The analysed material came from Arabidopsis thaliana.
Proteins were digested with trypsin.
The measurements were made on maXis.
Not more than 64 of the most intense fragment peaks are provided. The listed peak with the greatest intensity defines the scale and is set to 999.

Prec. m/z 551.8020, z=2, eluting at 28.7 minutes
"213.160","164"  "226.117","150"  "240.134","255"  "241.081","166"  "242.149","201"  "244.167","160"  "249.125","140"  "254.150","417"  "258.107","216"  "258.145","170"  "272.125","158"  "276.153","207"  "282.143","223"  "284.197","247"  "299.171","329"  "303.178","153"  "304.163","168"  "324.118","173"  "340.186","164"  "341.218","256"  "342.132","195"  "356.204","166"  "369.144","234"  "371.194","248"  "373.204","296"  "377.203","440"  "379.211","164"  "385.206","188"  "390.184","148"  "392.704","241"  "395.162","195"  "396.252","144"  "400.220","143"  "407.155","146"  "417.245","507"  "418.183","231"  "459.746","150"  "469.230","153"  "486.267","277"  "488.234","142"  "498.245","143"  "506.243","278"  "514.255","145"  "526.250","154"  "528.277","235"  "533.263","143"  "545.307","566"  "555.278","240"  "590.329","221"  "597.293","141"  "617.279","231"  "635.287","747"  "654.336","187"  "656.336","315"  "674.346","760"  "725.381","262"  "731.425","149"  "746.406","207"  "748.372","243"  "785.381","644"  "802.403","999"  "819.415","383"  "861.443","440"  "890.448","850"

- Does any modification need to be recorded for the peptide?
  No, none.

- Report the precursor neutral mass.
  It is 1101.589 Da, since (m/z − 1.00728) × 2 gives that value.

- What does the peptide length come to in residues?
  Residue count: 10.

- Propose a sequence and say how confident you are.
  LVAAIEETEK - secure

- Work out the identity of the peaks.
  213.160 = b2+ | 242.149 = VAA internal | 258.145 = y2-H2O+ | 276.153 = y2+ | 284.197 = b3+ | 377.203 = y3+ | 385.206 = AAIE internal | 488.234 = y4-H2O+ | 506.243 = y4+ | 617.279 = y5-H2O+ | 635.287 = y5+ | 748.372 = y6+ | 819.415 = y7+ | 890.448 = y8+